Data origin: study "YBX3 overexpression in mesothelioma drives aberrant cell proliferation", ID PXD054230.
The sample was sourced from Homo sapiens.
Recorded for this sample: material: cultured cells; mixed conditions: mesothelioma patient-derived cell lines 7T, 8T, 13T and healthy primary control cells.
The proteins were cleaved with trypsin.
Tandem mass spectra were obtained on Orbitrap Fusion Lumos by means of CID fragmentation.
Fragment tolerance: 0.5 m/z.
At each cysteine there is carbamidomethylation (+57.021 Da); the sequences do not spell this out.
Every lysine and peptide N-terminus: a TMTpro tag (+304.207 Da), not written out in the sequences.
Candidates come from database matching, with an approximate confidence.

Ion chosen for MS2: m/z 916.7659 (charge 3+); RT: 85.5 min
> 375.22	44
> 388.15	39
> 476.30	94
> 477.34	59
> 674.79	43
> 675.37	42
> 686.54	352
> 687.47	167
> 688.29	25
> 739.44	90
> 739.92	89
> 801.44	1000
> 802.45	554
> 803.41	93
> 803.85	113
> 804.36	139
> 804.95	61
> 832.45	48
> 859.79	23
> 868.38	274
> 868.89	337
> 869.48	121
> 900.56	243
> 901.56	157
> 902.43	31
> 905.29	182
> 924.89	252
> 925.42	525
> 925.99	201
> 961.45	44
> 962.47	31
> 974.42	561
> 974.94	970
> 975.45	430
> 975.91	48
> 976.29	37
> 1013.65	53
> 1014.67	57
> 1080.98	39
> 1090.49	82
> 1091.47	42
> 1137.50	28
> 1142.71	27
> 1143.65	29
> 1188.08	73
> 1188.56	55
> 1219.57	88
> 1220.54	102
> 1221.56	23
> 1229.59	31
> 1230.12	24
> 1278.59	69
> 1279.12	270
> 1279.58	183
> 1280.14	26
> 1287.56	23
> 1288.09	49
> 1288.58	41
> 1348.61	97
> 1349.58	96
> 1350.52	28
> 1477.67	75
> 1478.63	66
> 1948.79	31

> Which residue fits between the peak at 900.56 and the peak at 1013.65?
It works out to 113.09, which fits leucine or isoleucine (L/I) (residue mass 113.08).

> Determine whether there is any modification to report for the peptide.
No.

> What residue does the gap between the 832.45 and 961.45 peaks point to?
Subtraction gives 129.00, which matches the residue mass of glutamate (E) (129.04).

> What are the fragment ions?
[(375.22, "y3 +TVR"), (476.30, "y4 +T"), (686.54, "y6 +PL"), (801.44, "y7 +D"), (900.56, "y8 +V"), (1013.65, "y9 +L"), (1142.71, "y10 +E"), (477.34, "b2 +GD"), (832.45, "b5 +PEE"), (961.45, "b6 +E"), (1090.49, "b7 +E"), (1219.57, "b8 +E"), (1348.61, "b9 +E"), (674.79, "b9++"), (1477.67, "b10 +E"), (739.44, "b10++"), (803.85, "b11++ +E"), (868.38, "b12++ +E"), (924.89, "b13++ +L"), (974.42, "b14++ +V"), (1137.50, "b17++ +DPL"), (1288.09, "b20++ +TTV"), (1014.67, "y17-H2O++"), (1278.59, "b20-H2O++"), (687.47, "y6 13C"), (802.45, "y7 13C"), (901.56, "y8 13C"), (962.47, "b6 13C"), (1091.47, "b7 13C"), (1349.58, "b9 13C"), (1478.63, "b10 13C")]

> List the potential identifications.
GDPEEEEEEEEELVDPLTTVR (99%)

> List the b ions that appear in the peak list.
b2, b5, b6, b7, b8, b9, b10, b11, b12, b13, b14, b17 and b20.

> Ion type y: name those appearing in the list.
y3, y4, y6, y7, y8, y9 and y10.